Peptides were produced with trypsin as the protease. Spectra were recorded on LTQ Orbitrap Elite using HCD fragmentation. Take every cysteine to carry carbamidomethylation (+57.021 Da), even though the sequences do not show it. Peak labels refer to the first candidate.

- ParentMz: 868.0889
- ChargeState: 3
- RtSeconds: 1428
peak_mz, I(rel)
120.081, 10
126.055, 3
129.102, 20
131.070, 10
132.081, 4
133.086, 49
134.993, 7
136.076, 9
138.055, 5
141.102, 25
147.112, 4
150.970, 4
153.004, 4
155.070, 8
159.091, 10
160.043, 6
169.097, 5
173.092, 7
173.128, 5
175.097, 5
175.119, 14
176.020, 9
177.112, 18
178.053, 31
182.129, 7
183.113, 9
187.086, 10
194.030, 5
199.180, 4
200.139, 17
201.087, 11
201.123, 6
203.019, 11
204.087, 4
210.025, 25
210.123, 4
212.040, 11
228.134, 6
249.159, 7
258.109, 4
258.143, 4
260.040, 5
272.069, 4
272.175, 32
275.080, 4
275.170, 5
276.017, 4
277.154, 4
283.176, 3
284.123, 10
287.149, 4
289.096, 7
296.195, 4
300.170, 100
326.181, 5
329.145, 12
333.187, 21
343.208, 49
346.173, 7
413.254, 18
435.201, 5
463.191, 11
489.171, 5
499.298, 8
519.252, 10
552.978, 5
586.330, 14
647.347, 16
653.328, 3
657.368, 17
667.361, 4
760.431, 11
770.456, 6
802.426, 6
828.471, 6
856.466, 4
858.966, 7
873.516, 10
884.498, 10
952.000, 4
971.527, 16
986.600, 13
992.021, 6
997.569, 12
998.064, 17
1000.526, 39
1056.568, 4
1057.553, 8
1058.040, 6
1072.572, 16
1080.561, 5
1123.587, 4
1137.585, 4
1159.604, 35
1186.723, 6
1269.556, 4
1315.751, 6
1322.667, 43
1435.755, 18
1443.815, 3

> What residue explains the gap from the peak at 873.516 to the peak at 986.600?
For a gap of 113.084, the match is leucine or isoleucine (L/I), with residue mass 113.084.

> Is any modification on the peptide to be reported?
No, none.

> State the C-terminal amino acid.
Arginine, symbol R.

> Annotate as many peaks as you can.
[(1000.526, "y18++"), (333.187, "y3+"), (647.347, "y6+"), (175.119, "y1+"), (986.600, "y9+"), (329.145, "b3+"), (201.087, "b2+"), (760.431, "y7+"), (519.252, "y5+"), (873.516, "y8+"), (1057.553, "y19++"), (173.092, "a2+"), (858.966, "y15++"), (802.426, "y14++"), (1186.723, "y11+"), (1315.751, "y12+"), (992.021, "y18-NH3++"), (489.171, "b4+"), (952.000, "y17++"), (1443.815, "y13+")]

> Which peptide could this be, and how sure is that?
AEQCNPGELCQETVLLIKADGTR (prob. 0.99)
Probable second peptide in the scan: LWIYSTSNLASGVPAR [z=2] - b2+ 300.170, y3+ 343.208, b3+ 413.254, y5+ 499.298, y6+ 586.330, y7+ 657.368, y8+ 770.456, y9+ 884.498, y10+ 971.527, y11+ 1072.572, y12+ 1159.604, y13+ 1322.667, y14+ 1435.755